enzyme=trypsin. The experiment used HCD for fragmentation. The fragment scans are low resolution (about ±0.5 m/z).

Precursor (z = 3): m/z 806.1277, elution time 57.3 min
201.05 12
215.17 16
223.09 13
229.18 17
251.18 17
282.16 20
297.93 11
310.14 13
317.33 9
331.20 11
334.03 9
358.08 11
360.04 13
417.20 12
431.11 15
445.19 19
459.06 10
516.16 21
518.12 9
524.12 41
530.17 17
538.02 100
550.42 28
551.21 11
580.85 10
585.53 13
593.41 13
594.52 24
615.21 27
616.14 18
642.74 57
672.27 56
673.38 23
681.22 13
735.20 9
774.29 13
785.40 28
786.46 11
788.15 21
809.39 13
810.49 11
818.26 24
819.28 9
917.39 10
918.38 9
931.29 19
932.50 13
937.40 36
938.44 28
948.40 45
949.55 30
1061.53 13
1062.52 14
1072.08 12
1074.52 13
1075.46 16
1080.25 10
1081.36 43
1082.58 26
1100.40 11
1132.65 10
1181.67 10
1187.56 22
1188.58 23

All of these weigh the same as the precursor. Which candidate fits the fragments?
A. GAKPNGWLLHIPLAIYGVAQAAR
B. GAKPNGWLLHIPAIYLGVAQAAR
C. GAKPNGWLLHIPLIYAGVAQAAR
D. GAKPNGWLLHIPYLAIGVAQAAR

Choice B (GAKPNGWLLHIPAIYLGVAQAAR). How many b and y ions match? 16 for A, 18 for B, 14 for C and 15 for D.

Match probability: 0.99
Fragment matches: 223.09 [y4^2+]; 445.19 [y4]; 516.16 [y5]; 538.02 [b10^2+]; 594.52 [b11^2+]; 615.21 [y6]; 642.74 [b12^2+]; 672.27 [y7]; 673.38 [y7 isotope]; 785.40 [y8]; 786.46 [y8 isotope]; 937.40 [b9]; 948.40 [y9]; 949.55 [y9 isotope]; 1061.53 [y10]; 1074.52 [b10]; 1132.65 [y11]; 1187.56 [b11]